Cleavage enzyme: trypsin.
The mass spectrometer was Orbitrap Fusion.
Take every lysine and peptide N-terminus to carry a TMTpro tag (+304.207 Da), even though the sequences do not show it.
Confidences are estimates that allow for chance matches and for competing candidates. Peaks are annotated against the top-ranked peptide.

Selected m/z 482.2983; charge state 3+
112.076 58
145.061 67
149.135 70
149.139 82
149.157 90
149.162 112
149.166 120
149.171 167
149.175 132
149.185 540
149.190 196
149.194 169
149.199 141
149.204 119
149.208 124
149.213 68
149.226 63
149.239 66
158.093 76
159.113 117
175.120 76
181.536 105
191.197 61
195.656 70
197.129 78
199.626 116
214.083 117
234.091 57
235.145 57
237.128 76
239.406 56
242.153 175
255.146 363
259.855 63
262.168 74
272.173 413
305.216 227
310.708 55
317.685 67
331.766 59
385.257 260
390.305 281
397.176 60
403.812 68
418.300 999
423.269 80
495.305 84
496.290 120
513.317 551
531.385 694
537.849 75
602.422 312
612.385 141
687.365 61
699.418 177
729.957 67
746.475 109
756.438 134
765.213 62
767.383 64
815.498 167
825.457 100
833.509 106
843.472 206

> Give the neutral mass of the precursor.
1443.873 Da; that is (m/z − 1.00728) times 3.

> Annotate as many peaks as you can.
b1 418.300; b2 531.385; y4 513.317; y2 272.173; y2-NH3 255.146; b3 602.422; a1 390.305; y3 385.257; whole tag 305.216; y8 843.472; y6 699.418; internal QL 242.153; b6-H2O 815.498; y5 612.385; y7 756.438; y4-NH3 496.290; b5 746.475; b6 833.509; y8-H2O 825.457; y4-H2O 495.305; y1 175.120; y1-NH3 158.093; internal SG 145.061

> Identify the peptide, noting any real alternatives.
ILASGSVQLPR (confident)

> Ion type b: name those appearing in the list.
b1, b2, b3, b5 and b6.

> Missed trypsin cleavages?
None present.

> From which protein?
Protein sidekick-2 (Sdk2, Q6V4S5), residues 445 to 455.